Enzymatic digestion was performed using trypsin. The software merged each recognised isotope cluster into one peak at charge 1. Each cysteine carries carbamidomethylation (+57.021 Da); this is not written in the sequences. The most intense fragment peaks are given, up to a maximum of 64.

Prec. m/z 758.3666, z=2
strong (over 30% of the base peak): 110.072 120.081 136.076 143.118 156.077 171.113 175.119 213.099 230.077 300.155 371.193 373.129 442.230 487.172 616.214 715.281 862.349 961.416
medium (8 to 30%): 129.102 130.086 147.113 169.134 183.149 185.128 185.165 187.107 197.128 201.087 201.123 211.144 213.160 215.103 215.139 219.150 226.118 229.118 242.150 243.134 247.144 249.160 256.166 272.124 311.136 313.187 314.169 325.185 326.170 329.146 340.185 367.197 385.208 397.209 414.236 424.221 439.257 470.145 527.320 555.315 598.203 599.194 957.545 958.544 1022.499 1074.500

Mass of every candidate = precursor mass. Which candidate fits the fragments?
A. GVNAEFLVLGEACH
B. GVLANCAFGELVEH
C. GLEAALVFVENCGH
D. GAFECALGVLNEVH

C.

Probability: 0.99
Fragment matches:
imm(H)	110.07
imm(F)	120.08
a2	143.12
y1	156.08
b2	171.11
int AL	185.13
int LV-CO	185.17
int EA	201.09
int VE-CO	201.12
y2	213.10
int LV	213.16
int LE-CO	215.14
int VF-CO	219.15
int VE	229.12
int LE	243.13
int VF	247.14
int AAL	256.17
int EAA	272.12
b3	300.16
int LEA	314.17
b4	371.19
y3	373.13
int LEAA	385.21
a5	414.24
b5-H2O	424.22
b5	442.23
y4-NH3	470.15
y4	487.17
a6	527.32
b6	555.32
y5-H2O	598.20
y5-NH3	599.19
y5	616.21
y6	715.28
y7	862.35
y8	961.42
y9	1074.50